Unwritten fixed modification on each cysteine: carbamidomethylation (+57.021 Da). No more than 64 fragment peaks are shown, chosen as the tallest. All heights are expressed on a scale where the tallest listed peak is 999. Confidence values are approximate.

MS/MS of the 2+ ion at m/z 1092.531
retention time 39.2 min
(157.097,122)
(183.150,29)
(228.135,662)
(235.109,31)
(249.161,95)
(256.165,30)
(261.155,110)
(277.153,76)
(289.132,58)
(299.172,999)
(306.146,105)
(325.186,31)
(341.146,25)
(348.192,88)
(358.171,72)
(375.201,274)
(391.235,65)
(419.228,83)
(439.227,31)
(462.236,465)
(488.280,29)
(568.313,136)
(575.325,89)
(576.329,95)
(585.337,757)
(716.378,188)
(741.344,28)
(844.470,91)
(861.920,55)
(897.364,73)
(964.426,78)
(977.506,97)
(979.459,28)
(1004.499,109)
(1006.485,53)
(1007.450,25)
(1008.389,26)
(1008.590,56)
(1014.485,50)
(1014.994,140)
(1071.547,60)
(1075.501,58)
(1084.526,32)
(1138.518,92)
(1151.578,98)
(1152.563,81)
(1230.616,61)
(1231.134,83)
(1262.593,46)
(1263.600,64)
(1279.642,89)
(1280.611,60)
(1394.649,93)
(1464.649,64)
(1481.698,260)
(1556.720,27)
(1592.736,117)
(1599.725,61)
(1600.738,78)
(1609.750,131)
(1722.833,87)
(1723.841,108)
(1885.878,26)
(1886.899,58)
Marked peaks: 261.155 y(2)+; 375.201 y(3)+; 488.280 y(4)+; 585.337 y(5)+; 716.378 y(6)+; 844.470 y(7)+; 1004.499 y(8)+; 1151.578 y(9)+; 1279.642 y(10)+; 1394.649 y(11)+; 1481.698 y(12)+; 741.344 y(12)++; 1609.750 y(13)+; 1722.833 y(14)+; 861.920 y(14)++; 1885.878 y(15)+; 1014.485 y(17)++; 157.097 b(1)+; 228.135 b(2)+; 299.172 b(3)+; 462.236 b(4)+; 575.325 b(5)+; 1599.725 b(13)+; 358.171 y(3)-NH3+; 568.313 y(5)-NH3+; 1262.593 y(10)-NH3+; 1464.649 y(12)-NH3+; 1592.736 y(13)-NH3+; 235.109 int AY; 249.161 int YL-CO; 277.153 int YL; 289.132 int CK; 306.146 int AAY; 325.186 int PIN; 348.192 int AYL; 419.228 int AAYL; 439.227 int PINN; 1263.600 y(10)-NH3+ isotope; 1600.738 b(13)+ isotope; 1723.841 y(14)+ isotope
Candidate: [Carbamyl]-IAAYLQSDQFCKMPINNK (highly likely)
Modified residues: carbamylation on the N-terminus
Intensity explained: 81%
Backbone bonds with an ion: 16 of 17
Source protein: Glutathione S-transferase Mu 3 (GSTM3, P21266)
Residues: 198-215
Taxon: Homo sapiens

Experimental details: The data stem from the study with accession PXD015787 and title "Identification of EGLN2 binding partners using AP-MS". organism=Homo sapiens. The sample: material: cell lysate GST pull-down; extract: GST affinity purification, tryptic peptides. The digesting enzyme was trypsin. The instrument was Q Exactive, and the fragmentation method was HCD.